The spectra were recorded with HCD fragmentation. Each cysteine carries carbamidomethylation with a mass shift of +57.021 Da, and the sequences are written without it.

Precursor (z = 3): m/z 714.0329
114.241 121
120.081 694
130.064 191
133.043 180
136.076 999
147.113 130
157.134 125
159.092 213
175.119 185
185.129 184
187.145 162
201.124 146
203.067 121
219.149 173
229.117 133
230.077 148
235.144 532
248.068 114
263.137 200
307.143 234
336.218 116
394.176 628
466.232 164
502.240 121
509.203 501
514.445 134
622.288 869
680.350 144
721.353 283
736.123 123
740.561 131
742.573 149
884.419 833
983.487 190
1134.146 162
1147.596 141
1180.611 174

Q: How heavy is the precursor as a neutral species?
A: It is 2139.077 Da, since (m/z − 1.00728) × 3 gives that value.

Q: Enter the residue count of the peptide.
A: 19 residues in total.

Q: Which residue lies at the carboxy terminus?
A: Lysine, K.

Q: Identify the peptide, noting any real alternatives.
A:
- IAETSITINDVVYVIDSCK (confident)

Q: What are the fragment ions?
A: 133.043 (imm C(cam)) | 136.076 (imm Y) | 147.113 (y1) | 157.134 (a2) | 185.129 (b2) | 201.124 (internal SI) | 203.067 (internal DS) | 229.117 (internal ID) | 230.077 (internal ND) | 235.144 (internal VY-CO) | 248.068 (internal SC) | 263.137 (internal VY) | 307.143 (y2) | 394.176 (y3) | 509.203 (y4) | 622.288 (y5) | 721.353 (y6) | 884.419 (y7) | 983.487 (y8)